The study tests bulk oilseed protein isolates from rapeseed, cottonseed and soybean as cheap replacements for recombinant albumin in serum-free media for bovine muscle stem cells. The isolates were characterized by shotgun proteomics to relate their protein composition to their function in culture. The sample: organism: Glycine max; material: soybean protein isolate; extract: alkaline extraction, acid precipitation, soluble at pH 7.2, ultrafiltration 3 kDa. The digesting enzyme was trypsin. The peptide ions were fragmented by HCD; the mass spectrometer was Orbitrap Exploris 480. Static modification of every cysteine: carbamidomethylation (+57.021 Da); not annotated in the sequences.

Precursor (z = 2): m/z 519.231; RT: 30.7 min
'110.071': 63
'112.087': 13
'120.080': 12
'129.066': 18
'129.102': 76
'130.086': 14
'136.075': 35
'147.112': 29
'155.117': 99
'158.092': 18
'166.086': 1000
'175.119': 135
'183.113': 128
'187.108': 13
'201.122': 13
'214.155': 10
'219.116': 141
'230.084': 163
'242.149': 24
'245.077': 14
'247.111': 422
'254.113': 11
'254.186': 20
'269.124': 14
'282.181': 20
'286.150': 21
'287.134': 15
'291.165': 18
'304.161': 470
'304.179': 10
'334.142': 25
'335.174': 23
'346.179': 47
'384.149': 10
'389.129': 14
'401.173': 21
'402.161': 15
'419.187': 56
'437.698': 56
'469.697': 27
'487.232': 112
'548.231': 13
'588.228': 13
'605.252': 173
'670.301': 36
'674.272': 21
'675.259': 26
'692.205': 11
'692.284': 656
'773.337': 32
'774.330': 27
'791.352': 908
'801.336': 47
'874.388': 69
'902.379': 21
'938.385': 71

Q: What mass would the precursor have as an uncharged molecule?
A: With 1.00728 as the proton mass, (m/z − 1.00728) × 2 = 1036.447 Da.

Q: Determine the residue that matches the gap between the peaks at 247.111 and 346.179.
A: The gap comes to 99.068. The residue that fits is valine (V), residue mass 99.068.

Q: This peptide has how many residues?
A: Its length is 9 residues.

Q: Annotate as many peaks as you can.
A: 175.119: y1 +R, 304.161: y2 +E, 419.187: y3 +D, 548.231: y4 +E, 605.252: y5 +G, 692.284: y6 +S, 791.352: y7 +V, 938.385: y8 +M[Oxidation], 469.697: y8 2+, 247.111: b2 +VM[Oxidation], 346.179: b3 +V, 158.092: y1-NH3, 286.150: y2-H2O, 287.134: y2-NH3, 402.161: y3-NH3, 588.228: y5-NH3, 674.272: y6-H2O, 675.259: y6-NH3, 773.337: y7-H2O, 774.330: y7-NH3, 874.388: y8-CH4SO, 437.698: y8-CH4SO 2+, 183.113: b2-CH4SO, 282.181: b3-CH4SO, 670.301: b7-CH4SO, 219.116: a2, 487.232: prec-CH4SO 2+, 187.108: int. VS, 245.077: int. ED, 334.142: int. M[Oxidation]VS, 389.129: int. SGED, 112.087: immonium R-NH3

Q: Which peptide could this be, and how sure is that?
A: VM[Oxidation]VSGEDER (confidence 0.99)

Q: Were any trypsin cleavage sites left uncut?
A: None were missed.

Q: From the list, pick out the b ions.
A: b2 and b3.

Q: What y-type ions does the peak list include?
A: y1, y2, y3, y4, y5, y6, y7 and y8.

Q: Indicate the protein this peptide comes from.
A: Seed biotin-containing protein SBP65 (SBP65, Q39846, Glycine max), residues 610 to 618 (not unique: other genes encoding it, 1).